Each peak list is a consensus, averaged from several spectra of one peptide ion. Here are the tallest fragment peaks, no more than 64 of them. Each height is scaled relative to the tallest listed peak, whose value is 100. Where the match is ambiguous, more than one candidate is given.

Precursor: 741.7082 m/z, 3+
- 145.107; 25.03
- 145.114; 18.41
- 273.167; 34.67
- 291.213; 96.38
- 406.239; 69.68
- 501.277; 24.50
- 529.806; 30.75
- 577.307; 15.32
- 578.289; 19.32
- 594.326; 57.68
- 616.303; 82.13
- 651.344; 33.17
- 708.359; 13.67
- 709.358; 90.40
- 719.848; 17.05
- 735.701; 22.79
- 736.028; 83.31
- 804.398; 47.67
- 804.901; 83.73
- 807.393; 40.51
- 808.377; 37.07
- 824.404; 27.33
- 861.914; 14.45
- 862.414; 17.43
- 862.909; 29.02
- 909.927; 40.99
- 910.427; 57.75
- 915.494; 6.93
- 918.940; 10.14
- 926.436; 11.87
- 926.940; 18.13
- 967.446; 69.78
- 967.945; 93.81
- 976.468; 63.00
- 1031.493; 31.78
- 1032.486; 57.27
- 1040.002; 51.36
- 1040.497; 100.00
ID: [iTRAQ4plex]-QVEDGIK[iTRAQ4plex]ENDTEGNDK[iTRAQ4plex] [confident]
Chemical formula: C83[13C]9H151N24[15N]3O36 | Bond coverage: 11 of 15 | Order taken from the database: G5-K7, T11-E12, G13-N14
Fragment assignments: 291.21: y1; 406.24: y2; 577.31: y4; 807.39: y6; 804.40: y12++; 861.91: y13++; 926.44: y14++; 273.17: b1; 501.28: b3; 616.30: b4; 529.81: b7++; 594.33: b8++; 651.34: b9++; 735.70: prec-H2O+++; 736.03: prec-NH3+++; 145.11: tag ion; 804.90: y12++ iso1; 862.41: y13++ iso1; 862.91: y13++ iso2; 926.94: y14++ iso1

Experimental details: The sample was taken from Plasmodium falciparum. Fragmentation by HCD.